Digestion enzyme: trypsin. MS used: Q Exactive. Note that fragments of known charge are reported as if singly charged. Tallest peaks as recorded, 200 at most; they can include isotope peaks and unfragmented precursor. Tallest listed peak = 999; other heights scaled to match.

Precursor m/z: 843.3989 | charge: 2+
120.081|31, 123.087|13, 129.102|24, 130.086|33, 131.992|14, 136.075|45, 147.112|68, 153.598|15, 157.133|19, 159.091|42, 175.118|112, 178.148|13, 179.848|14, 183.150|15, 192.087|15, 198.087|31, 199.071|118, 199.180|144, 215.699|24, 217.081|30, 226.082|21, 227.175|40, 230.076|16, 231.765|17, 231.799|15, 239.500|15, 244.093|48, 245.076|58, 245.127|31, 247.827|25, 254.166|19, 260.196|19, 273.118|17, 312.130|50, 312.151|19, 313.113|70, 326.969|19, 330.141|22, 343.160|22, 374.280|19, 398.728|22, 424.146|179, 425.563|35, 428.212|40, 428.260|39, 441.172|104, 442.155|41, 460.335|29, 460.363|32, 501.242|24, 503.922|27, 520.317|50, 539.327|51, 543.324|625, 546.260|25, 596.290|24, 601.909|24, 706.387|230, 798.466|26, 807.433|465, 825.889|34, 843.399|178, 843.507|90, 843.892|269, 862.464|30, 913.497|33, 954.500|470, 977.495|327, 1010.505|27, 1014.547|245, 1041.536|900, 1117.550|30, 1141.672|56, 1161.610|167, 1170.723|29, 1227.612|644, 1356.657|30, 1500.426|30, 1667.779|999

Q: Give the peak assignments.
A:
| m/z | ion |
|---|---|
| 120.081 | Imm-F |
| 136.075 | Imm-Y |
| 159.091 | Imm-W |
| 175.118 | y1 |
| 199.071 | int SE-H2O |
| 217.081 | int SE |
| 226.082 | b3-NH3 |
| 312.130 | b4-H2O |
| 313.113 | b4-NH3 |
| 330.141 | b4 |
| 428.260 | y4-H2O |
| 441.172 | b5-H2O |
| 442.155 | b5-NH3 |
| 543.324 | y5 |
| 706.387 | y6 |
| 807.433 | y7 |
| 843.399 | precursor^2+ |
| 954.500 | y8 |
| 1041.536 | y9 |
| 1227.612 | y10 |
| 1356.657 | y11 |

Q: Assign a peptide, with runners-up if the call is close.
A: QGGSEWSFTYPTGLR
ID confidence: 99%